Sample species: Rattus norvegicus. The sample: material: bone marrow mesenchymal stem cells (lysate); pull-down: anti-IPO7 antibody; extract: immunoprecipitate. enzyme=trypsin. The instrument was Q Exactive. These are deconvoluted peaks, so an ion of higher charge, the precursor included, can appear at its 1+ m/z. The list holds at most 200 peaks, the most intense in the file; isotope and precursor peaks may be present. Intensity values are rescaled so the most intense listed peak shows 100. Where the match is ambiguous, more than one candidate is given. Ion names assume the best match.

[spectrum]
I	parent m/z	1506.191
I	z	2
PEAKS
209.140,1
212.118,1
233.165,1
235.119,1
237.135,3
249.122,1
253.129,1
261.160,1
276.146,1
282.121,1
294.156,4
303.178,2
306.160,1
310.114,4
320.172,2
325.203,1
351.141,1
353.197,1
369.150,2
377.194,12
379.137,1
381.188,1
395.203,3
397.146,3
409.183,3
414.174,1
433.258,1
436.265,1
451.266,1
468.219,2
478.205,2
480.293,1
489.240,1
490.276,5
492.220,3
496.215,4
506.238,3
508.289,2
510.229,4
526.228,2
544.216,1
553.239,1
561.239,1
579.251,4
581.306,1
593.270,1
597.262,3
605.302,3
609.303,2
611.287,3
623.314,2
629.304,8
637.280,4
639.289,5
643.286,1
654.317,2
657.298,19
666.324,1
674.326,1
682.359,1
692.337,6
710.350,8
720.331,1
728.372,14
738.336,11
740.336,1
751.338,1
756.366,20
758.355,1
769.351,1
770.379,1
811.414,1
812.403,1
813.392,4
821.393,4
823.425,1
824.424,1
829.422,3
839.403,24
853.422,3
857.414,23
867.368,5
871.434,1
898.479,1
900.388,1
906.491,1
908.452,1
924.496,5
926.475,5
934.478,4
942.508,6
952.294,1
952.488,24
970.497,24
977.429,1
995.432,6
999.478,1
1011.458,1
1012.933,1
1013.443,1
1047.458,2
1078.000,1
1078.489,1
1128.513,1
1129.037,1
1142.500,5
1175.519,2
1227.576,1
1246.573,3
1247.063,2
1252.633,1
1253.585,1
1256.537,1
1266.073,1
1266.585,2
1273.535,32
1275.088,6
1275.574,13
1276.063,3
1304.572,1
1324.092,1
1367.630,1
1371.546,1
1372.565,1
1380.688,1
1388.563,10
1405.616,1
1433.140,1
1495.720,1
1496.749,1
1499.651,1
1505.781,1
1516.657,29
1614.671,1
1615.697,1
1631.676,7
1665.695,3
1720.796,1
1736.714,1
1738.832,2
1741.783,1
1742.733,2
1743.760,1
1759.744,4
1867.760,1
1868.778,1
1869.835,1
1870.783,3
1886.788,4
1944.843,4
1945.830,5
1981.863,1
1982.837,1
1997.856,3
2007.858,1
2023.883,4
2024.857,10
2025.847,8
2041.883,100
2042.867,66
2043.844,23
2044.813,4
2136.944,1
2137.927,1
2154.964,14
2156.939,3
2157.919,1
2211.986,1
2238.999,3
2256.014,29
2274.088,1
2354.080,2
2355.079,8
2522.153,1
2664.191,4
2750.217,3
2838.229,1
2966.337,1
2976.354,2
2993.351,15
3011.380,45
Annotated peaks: y2 = 306.160; y3 = 377.194; y4 = 506.238; y5 = 637.280; y6 = 738.336; y7 = 867.368; y8 = 995.432; y9 = 1142.500; y10 = 1273.535; y11 = 1388.563; y12 = 1516.657; y13 = 1631.676; y14 = 1759.744; y16 = 1944.843; y17 = 2041.883; y18 = 2154.964; y18++ = 1078.000; y19 = 2256.014; y19++ = 1128.513; y20 = 2355.079; y21++ = 1246.573; y22++ = 1275.088; y23 = 2664.191; b2 = 261.160; b6 = 657.298; b7 = 756.366; b8 = 857.414; b9 = 970.497; b12 = 1252.633; b13 = 1380.688; b14 = 1495.720; b15++ = 812.403; b16 = 1738.832; b22++ = 1253.585; y8-H2O = 977.429; y11-NH3 = 1371.546; y12-NH3 = 1499.651; y13-NH3 = 1614.671; y14-NH3 = 1742.733; y15-NH3 = 1870.783; y17-H2O = 2023.883; y17-NH3 = 2024.857; y17-NH3++ = 1012.933; y18-H2O = 2136.944; y19-NH3 = 2238.999; y22-H2O++ = 1266.073; y23-NH3++ = 1324.092; b6-H2O = 639.289; b8-H2O = 839.403; b9-H2O = 952.488; a2 = 233.165; a6 = 629.304; a7 = 728.372; a8 = 829.422; a9 = 942.508; p = 3011.380; internal HV-CO = 209.140; internal HV = 237.135; internal GHV = 294.156; internal N(deam)GH = 310.114; internal GHVT = 395.203; internal SN(deam)GH = 397.146; internal N(deam)GHV = 409.183; internal HVTI = 451.266; internal PGQQD = 526.228; internal PGQQDK = 654.317; y17-NH3++ isotope = 1013.443; y22-H2O++ isotope = 1266.585; y17-NH3 isotope = 2025.847
Proposed sequence: FLSN(deam)GHVTIPGQQDKDMFQETMEAMR
Estimated confidence: good
Competing matches: none
Mods: deamidation on N4
Chemical formula: C128H199N35O43S3
Theoretical neutral mass: 3010.3623 Da
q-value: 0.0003
Protein's organism: Rattus norvegicus
Neutral mass: 3010.367 Da
Order taken from the database: F1-L2, G11-Q12, M25-R26